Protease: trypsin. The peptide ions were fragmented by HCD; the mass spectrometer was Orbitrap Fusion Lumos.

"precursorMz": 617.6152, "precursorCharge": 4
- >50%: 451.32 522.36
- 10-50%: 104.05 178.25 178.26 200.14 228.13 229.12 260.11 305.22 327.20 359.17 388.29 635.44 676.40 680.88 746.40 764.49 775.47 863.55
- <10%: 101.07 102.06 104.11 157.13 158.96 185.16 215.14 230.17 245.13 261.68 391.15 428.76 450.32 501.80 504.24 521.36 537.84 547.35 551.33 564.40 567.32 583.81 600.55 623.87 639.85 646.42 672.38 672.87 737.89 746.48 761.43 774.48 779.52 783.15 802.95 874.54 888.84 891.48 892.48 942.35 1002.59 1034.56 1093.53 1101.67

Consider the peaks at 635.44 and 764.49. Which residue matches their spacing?
The separation is 129.05, consistent with glutamate (E) at residue mass 129.04.

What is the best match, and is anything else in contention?
NLVNK(+304.21)EVMQMLVELAK(+304.21) (very high, 99%)

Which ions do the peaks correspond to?
immonium Q 101.07; immonium E 102.06; immonium M 104.05; a2 200.14; b2 228.13; internal-EV 229.12; internal-ML 245.13; internal-MQ 260.11; y2^2+ 261.68; tag ion 305.22; b3 327.20; internal-VMQ 359.17; internal-MQM 391.15; b5-17^2+ 428.76; y1 451.32; b6^2+ 501.80; y2 522.36; internal-NK(+304.21) 547.35; b7^2+ 551.33; y3 635.44; internal-VNK(+304.21) 646.42; b9-17^2+ 672.38; y12^3+ 676.40; b9^2+ 680.88; b10-17^2+ 737.89; b10^2+ 746.40; y4-18 746.48; y4 764.49; internal-VNK(+304.21)E 775.47; b11^2+ 802.95; y5 863.55; b6 1002.59; b7 1101.67

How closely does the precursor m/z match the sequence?
The computed m/z is 617.6123; the error is therefore +4.8 ppm.